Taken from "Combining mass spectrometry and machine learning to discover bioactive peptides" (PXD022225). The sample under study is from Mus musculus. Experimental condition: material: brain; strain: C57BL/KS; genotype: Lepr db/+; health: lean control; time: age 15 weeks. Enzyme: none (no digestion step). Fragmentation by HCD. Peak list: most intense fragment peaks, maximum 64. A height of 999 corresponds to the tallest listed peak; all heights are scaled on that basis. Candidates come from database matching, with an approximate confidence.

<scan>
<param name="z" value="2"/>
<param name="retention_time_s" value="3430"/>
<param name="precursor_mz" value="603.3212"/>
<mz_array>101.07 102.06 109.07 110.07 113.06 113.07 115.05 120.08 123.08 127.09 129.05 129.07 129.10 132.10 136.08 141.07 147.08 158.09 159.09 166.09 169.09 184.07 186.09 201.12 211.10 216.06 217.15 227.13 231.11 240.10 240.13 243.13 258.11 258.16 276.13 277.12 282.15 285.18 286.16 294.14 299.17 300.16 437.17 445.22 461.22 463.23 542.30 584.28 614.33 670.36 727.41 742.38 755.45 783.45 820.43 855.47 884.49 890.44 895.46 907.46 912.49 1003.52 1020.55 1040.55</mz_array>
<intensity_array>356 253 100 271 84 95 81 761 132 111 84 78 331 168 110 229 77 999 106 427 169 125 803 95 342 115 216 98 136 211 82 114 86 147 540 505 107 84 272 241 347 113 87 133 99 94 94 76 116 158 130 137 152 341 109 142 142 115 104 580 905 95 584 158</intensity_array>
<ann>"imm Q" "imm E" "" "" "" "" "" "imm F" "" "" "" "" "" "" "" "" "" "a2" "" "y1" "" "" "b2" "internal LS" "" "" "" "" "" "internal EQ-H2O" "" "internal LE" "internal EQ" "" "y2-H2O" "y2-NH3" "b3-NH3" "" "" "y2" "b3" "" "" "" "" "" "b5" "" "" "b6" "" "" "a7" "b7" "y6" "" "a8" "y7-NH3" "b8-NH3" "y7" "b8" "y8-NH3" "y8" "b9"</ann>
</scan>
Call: NALSRQLEQF
Certainty: almost certain, 99%
Modifications: none
Molecular formula: C52H84N16O17
Monoisotopic mass: 1204.6200 Da
Intensity explained: 65%
Protein: CREB-regulated transcription coactivator 1 (Crtc1, Q68ED7)
Protein's organism: Mus musculus
Residues whose order the peaks leave open: N1-A2